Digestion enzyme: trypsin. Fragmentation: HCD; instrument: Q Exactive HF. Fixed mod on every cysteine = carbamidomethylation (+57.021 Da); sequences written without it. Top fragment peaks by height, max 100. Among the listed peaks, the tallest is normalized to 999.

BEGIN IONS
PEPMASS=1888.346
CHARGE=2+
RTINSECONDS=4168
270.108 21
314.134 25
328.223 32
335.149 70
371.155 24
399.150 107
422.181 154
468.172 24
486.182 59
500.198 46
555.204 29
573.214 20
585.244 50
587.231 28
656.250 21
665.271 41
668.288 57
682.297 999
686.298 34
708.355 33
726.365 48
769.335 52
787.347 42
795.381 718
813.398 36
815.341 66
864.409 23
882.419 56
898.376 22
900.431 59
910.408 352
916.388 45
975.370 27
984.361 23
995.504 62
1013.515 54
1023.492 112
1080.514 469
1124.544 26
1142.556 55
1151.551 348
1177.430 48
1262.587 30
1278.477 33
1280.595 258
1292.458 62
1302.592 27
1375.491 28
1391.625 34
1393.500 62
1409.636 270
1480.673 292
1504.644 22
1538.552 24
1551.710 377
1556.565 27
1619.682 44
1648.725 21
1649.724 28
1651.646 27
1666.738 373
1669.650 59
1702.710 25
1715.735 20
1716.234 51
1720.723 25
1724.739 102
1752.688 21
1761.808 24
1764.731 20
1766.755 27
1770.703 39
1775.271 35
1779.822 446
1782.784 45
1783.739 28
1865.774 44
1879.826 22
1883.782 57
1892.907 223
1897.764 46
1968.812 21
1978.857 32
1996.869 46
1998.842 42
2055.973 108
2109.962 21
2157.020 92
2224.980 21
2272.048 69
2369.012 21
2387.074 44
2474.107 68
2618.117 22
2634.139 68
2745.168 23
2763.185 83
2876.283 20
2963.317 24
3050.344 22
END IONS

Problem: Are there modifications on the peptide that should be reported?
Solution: No, none to report.

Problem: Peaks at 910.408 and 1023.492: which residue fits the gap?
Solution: The peaks are 113.084 apart, matching leucine or isoleucine (L/I) with residue mass 113.084.

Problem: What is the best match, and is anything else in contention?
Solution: LITPDGESSIECSDDTYILDAAEEAGLDLPYSCR
Reliability: high, 99%

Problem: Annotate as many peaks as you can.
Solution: y5 at 682.297, y6 at 795.381, y9 at 1080.514, y16 at 1779.822, y14 at 1551.710, y15 at 1666.738, y7 at 910.408, y10 at 1151.551, y13 at 1480.673, y12 at 1409.636, y11 at 1280.595, y17 at 1892.907, y3 at 422.181, y8 at 1023.492, y18 at 2055.973, int. PDGE at 399.150, y31 2+ at 1724.739, y19 at 2157.020, y24 at 2763.185, y2 at 335.149, y20 at 2272.048, y22 at 2474.107, y23 at 2634.139, b10-H2O at 995.504, int. PDGES at 486.182, b9 at 900.431, b17 at 1883.782, b9-H2O at 882.419, b11 at 1142.556, b10 at 1013.515, y31-NH3 2+ at 1716.234, y4 at 585.244, b7 at 726.365, b18 at 1996.869, y21 at 2387.074, b15 at 1619.682, b17-H2O at 1865.774, y5-NH3 at 665.271, b8 at 813.398, y32 2+ at 1775.271, y12-H2O at 1391.625, b7-H2O at 708.355, b3 at 328.223, b18-H2O at 1978.857, y11-H2O at 1262.587, y15-NH3 at 1649.724, y32-NH3 2+ at 1766.755, b12 at 1302.592, b11-H2O at 1124.544, b16-H2O at 1702.710, int. TPD at 314.134, b16 at 1720.723, int. TPDG at 371.155, y16-H2O at 1761.808, y24-H2O at 2745.168, p-NH3 2+ at 1879.826, y27 at 3050.344, b14 at 1504.644, b20 at 2224.980, int. PDG at 270.108, b19 at 2109.962, y15-H2O at 1648.725, y25 at 2876.283, y31-H2O 2+ at 1715.735, int. PDGESS at 573.214

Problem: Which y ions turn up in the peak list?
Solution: y2, y3, y4, y5, y6, y7, y8, y9, y10, y11, y12, y13, y14, y15, y16, y17, y18, y19, y20, y21, y22, y23, y24, y25, y27, y31 and y32.

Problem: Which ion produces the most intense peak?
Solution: m/z 682.297 corresponds to y5, i.e. the last 5 residues (PYSCR), charge 1+.

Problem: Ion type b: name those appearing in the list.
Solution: b3, b7, b8, b9, b10, b11, b12, b14, b15, b16, b17, b18, b19 and b20.